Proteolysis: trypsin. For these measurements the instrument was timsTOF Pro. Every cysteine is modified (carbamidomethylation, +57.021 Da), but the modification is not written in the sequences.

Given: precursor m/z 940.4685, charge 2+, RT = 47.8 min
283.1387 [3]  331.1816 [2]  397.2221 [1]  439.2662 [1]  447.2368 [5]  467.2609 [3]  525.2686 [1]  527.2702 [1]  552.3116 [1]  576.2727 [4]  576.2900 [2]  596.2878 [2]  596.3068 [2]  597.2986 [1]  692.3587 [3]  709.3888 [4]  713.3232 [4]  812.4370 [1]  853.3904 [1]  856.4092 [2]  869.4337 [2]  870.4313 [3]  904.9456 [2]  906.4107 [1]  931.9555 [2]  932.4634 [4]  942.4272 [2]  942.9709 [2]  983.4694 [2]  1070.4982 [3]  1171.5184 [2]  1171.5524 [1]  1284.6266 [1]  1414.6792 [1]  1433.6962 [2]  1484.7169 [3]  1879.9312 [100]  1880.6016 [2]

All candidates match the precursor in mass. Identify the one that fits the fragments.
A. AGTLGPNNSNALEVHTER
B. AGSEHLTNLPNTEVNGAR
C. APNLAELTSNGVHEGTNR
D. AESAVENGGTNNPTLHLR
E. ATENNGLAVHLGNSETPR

The answer is C.

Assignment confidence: high
What each peak is:
| m/z | ion |
|---|---|
| 283.1387 | b3 |
| 439.2662 | a5 |
| 447.2368 | y4 |
| 467.2609 | b5 |
| 525.2686 | internal-PNLAE |
| 576.2727 | y5 |
| 596.3068 | b6 |
| 692.3587 | b7-NH3 |
| 709.3888 | b7 |
| 713.3232 | y6 |
| 856.4092 | y16 2+ |
| 869.4337 | y8 |
| 904.9456 | y17 2+ |
| 931.9555 | precursor-NH3 2+ |
| 932.4634 | precursor-NH3 2+ isotope |
| 983.4694 | y9 |
| 1070.4982 | y10 |
| 1171.5524 | y11 |
| 1284.6266 | y12 |
| 1433.6962 | b14 |
| 1484.7169 | y14 |
| 1879.9312 | precursor |